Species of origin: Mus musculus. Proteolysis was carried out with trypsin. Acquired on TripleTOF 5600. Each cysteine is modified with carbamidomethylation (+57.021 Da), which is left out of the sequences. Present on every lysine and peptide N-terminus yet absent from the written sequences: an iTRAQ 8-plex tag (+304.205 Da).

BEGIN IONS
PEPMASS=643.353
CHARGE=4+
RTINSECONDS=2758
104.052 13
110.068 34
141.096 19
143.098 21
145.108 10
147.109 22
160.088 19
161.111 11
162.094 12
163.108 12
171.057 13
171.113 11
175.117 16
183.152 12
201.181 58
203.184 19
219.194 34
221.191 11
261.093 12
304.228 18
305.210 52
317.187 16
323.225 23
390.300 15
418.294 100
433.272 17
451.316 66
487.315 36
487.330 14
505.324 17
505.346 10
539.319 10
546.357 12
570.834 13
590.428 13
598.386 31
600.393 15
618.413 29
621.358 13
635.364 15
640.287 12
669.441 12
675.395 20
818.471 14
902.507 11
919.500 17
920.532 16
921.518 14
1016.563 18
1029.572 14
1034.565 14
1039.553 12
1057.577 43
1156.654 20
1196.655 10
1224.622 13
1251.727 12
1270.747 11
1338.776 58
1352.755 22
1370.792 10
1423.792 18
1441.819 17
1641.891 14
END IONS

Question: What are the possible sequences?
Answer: {"LPNFGSHVLTAAEMEAFK": 0.99}

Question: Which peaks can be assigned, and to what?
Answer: 451.316 -> y1 | 598.386 -> y2 | 418.294 -> b1 | 920.532 -> b6 | 1057.577 -> b7 | 1156.654 -> b8 | 635.364 -> b9 2+ | 1370.792 -> b10 | 1441.819 -> b11 | 1641.891 -> b13 | 902.507 -> b6-H2O | 1039.553 -> b7-H2O | 1251.727 -> b9-H2O | 1352.755 -> b10-H2O | 1423.792 -> b11-H2O | 390.300 -> a1 | 640.287 -> internal PNFGSH | 104.052 -> Imm-M

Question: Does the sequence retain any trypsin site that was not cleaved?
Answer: None were missed.

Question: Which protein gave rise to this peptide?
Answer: GTPase-activating protein and VPS9 domain-containing protein 1 (Gapvd1, Q6PAR5), residues 871 to 888.